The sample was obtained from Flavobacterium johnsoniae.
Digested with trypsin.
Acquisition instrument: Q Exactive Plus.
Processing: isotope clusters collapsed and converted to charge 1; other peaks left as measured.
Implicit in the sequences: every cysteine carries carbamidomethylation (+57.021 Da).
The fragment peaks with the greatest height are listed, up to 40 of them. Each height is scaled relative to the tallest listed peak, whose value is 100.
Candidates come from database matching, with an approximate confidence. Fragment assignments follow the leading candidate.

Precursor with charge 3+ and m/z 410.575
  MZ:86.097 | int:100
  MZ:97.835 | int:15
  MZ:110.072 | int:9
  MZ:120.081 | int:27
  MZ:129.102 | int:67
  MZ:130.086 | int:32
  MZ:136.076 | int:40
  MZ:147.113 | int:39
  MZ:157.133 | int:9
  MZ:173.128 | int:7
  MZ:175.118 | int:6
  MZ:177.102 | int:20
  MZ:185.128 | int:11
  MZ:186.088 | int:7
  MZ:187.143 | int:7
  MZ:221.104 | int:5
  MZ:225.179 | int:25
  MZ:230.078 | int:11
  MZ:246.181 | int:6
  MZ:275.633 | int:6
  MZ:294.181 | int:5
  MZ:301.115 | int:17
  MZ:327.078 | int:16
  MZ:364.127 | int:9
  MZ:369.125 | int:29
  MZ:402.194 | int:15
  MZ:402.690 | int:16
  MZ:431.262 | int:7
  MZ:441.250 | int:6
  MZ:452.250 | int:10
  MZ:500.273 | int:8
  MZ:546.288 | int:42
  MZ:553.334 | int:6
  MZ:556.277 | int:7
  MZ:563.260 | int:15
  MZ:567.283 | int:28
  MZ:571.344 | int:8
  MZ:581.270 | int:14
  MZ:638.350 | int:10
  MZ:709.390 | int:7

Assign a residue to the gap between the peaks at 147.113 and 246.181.
Delta = 99.068; match: valine (V) (residue mass 99.068).

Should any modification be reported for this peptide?
Nope.

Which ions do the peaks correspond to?
imm. L/I (86.097), y1-H2O (129.102), y1-NH3 (130.086), y1 (147.113), y2 (246.181), int DNA (301.115), y4 (431.262), y5 (546.288), b5-H2O (553.334), b5 (571.344)

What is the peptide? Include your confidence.
1) VKIETIDNAVK: 0.99

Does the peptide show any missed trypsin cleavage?
1: after K2.

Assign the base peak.
That peak, m/z 86.097, is imm. L/I: the immonium ion of leucine or isoleucine.